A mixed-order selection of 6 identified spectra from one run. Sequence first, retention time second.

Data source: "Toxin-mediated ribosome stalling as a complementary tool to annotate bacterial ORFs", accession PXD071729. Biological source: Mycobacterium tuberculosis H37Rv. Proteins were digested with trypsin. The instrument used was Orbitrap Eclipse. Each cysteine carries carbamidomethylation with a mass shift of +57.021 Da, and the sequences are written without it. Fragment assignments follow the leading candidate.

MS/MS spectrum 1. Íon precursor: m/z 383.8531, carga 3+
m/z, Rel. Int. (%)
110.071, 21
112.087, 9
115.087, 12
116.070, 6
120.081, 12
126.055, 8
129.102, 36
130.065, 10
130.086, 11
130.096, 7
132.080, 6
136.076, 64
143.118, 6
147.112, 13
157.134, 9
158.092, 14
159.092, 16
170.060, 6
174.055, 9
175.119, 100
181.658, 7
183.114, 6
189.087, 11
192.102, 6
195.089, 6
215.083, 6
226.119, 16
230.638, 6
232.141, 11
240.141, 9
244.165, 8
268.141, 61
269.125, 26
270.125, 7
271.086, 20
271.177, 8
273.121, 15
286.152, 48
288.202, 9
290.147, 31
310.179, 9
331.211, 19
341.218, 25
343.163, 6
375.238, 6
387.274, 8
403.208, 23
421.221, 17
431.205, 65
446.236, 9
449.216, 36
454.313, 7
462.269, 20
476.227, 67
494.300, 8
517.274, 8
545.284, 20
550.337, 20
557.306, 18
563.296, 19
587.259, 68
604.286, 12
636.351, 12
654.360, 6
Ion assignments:
y1 +R 175.119
y2 +D 290.147
y3 +W 476.227
y4 +Q 604.286
b2 +ER 286.152
b3 +Y 449.216
y1-NH3 158.092
y2-NH3 273.121
y4-NH3 587.259
b2-H2O 268.141
b2-NH3 269.125
b3-H2O 431.205
a3 421.221
internal-PQ 226.119
internal-RYPQ 545.284
imm R-NH3 112.087
imm Y 136.076
imm W 159.092
First choice: ERYPQWDR
Conf.: 99%
Eluted at 43.9 min

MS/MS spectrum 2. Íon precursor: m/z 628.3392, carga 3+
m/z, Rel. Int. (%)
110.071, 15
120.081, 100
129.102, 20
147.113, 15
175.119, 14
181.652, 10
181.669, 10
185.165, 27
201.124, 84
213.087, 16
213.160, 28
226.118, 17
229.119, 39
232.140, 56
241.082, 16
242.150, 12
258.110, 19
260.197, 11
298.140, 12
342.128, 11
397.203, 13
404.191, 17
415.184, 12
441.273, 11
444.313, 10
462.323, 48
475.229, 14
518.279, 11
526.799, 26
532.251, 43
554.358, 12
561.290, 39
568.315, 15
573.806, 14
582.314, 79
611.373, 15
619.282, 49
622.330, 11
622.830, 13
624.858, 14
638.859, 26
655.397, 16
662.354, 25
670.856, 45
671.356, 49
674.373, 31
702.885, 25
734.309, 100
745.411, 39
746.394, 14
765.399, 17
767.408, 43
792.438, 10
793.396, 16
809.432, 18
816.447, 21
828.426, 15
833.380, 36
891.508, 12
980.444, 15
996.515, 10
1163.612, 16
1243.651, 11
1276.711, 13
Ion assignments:
y1 +K 147.113
y2 +L 260.197
y5 +GDE 561.290
y6 +L 674.373
y7 +A 745.411
y8 +A 816.447
b2 +LV 213.160
b4 +VE 441.273
b5 +L 554.358
b6 +T 655.397
b9 +PDE 996.515
y1-H2O 129.102
a2 185.165
precursor-H2O³⁺ 622.330
First choice: LVVELTPDEAAALGDELK
Conf.: 99%
Eluted at 104.0 min

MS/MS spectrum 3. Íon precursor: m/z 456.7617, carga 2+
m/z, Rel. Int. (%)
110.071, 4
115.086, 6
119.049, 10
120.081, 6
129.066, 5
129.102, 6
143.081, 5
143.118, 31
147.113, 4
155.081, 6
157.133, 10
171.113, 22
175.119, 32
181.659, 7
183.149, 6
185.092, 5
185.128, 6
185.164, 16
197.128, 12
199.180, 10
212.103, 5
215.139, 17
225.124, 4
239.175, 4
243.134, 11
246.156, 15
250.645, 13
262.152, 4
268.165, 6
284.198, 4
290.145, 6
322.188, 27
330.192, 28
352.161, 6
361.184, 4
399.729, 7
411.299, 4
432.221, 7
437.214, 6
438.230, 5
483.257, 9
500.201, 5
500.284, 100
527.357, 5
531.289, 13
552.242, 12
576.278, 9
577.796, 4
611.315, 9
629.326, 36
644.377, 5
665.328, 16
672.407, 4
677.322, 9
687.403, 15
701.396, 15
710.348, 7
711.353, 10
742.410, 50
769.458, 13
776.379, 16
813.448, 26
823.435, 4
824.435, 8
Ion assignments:
y1 +R 175.119
y2 +D 290.145
y4 +PL 500.284
y4²⁺ 250.645
y5 +E 629.326
y6 +I 742.410
y7 +A 813.448
b2 +VA 171.113
b3 +I 284.198
y4-NH3 483.257
y5-H2O 611.315
a2 143.118
internal-AI-CO 157.133
internal-AI 185.128
internal-IE-CO 215.139
internal-IE-H2O 225.124
internal-IE 243.134
First choice: VAIEPLDR
Conf.: 99%
Likely interfering peptide: LPGIVAEGR, 2+, precursor 456.27. Ions: b3 268.165, y3 361.184, y4 432.221, y5 531.289, y6 644.377, y7 701.396
Eluted at 56.9 min

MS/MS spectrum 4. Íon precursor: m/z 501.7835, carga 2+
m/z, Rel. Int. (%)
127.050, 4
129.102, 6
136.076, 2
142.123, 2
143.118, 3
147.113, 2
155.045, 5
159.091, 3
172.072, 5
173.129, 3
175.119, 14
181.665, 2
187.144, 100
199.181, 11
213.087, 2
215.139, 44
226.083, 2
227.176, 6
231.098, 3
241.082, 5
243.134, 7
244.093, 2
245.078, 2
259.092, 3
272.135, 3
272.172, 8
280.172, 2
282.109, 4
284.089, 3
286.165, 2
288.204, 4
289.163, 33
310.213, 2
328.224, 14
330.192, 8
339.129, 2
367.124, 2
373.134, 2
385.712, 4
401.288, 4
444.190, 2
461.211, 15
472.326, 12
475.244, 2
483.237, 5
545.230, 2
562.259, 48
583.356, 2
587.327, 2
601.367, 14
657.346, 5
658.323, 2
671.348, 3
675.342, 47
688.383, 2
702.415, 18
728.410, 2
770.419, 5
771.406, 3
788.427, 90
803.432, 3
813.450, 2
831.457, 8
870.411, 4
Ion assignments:
y1 +R 175.119
y2 +N 289.163
y4 +GD 461.211
y5 +T 562.259
y6 +L 675.342
y7 +L 788.427
b2 +TI 215.139
b3 +L 328.224
y2-NH3 272.135
y5-NH3 545.230
y6-NH3 658.323
y7-H2O 770.419
y7-NH3 771.406
y7-H2O²⁺ 385.712
b3-H2O 310.213
a2 187.144
internal-IL-CO 199.181
internal-IL 227.176
First choice: TILLTGDNR
Conf.: 99%
Likely interfering peptide: GNETEALLR, 2+, precursor 501.77. Ions: b2 172.072, y2 288.204, y3 401.288, y4 472.326, y5 601.367, y6 702.415, y7 831.457
Eluted at 53.3 min

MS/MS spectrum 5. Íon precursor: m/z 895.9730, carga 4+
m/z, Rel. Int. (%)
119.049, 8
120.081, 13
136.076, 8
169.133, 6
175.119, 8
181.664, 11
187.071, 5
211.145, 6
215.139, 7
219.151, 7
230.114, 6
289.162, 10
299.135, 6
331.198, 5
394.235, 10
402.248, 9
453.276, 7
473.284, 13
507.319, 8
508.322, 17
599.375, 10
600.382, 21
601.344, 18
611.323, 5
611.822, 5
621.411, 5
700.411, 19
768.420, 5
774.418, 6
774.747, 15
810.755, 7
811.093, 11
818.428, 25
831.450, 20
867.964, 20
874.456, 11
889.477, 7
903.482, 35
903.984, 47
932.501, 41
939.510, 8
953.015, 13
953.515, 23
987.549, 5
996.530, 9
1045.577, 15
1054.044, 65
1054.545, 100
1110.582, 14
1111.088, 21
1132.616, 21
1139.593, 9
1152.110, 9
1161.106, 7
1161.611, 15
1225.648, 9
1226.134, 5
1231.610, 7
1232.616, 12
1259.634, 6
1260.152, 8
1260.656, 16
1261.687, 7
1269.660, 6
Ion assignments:
y1 +R 175.119
y2 +N 289.162
y3 +I 402.248
y4 +A 473.284
y5 +Q 601.344
y6 +V 700.411
y7 +M 831.450
y8 +T 932.501
y9 +L 1045.577
y10 +S 1132.616
b2 +TQ 230.114
b11²⁺ 611.323
b15²⁺ 818.428
b16²⁺ +V 867.964
b17²⁺ +A 903.482
b18²⁺ +V 953.015
b19²⁺ +S 996.530
b20²⁺ +D 1054.044
b21²⁺ +I 1110.582
b22²⁺ +T 1161.106
b22-H2O²⁺ 1152.110
b24-NH3²⁺ 1260.152
internal-AD 187.071
internal-TL 215.139
b11²⁺+i 611.822
b17²⁺+i 903.984
b18²⁺+i 953.515
b20²⁺+i 1054.545
b21²⁺+i 1111.088
b22²⁺+i 1161.611
b24-NH3²⁺+i 1260.656
First choice: TQIADRPARPDETLAVAVSDITQSLTMVQAINR
Conf.: 99%
Eluted at 123.3 min

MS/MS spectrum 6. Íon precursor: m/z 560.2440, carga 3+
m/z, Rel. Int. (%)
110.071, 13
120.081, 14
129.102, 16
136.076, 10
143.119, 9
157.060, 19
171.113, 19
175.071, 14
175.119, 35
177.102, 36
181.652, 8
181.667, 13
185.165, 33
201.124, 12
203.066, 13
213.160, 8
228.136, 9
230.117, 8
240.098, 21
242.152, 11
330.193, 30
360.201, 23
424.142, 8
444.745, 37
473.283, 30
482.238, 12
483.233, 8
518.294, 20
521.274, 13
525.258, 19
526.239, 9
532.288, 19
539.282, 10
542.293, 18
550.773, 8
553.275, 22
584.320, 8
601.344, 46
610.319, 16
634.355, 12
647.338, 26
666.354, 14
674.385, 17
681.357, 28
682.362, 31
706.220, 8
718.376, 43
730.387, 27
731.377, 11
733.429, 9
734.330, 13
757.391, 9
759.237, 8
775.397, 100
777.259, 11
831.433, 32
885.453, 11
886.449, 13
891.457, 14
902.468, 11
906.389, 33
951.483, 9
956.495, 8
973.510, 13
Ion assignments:
y1 +R 175.119
y3 +NA 360.201
y4 +L 473.283
y5 +Q 601.344
y6 +E 730.387
y7 +T 831.433
y8 +A 902.468
y9 +A 973.510
b2 +SD 203.066
b7 706.220
b8 +A 777.259
y5-NH3 584.320
y8-NH3 885.453
y9-NH3 956.495
b8-H2O 759.237
a2 175.071
First choice: SDGDDSEAATEQLNAR
Conf.: 99%
Eluted at 41.0 min